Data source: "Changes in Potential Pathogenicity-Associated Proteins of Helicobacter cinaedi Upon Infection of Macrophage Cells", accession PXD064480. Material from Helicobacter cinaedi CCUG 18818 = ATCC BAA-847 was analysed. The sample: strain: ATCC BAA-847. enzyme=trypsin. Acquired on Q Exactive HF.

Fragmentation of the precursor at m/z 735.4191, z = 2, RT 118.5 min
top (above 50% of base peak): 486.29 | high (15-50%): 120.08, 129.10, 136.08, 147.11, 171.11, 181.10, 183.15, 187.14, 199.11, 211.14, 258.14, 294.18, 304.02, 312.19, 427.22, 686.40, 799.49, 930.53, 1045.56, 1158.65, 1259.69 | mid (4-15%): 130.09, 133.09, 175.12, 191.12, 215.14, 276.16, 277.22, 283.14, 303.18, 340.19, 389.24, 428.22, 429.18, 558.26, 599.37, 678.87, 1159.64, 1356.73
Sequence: IPTLN[Deamidated]MLSLPLEK
Estimated confidence: 99%
Alternative assignments: n/a
Mods: deamidation on N5; Chemical formula: C67H116N14O20S; Error: +1.7 ppm; Explained intensity: 78%; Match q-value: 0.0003; Residues the ladder does not order: none
Fragment matches: {"147.11": "y1", "276.16": "y2", "389.24": "y3", "486.29": "y4", "599.37": "y5", "686.40": "y6", "799.49": "y7", "930.53": "y8", "1045.56": "y9", "1158.65": "y10", "1259.69": "y11", "1356.73": "y12", "678.87": "y12^2", "211.14": "b2", "312.19": "b3", "129.10": "y1-H2O", "130.09": "y1-NH3", "258.14": "y2-H2O", "294.18": "b3-H2O", "183.15": "a2", "171.11": "int PT-CO", "181.10": "int PT-H2O", "187.14": "int TL-CO", "199.11": "int PT", "215.14": "int TL", "340.19": "int PLE", "427.22": "int PTLN[Deamidated]", "558.26": "int PTLN[Deamidated]M"}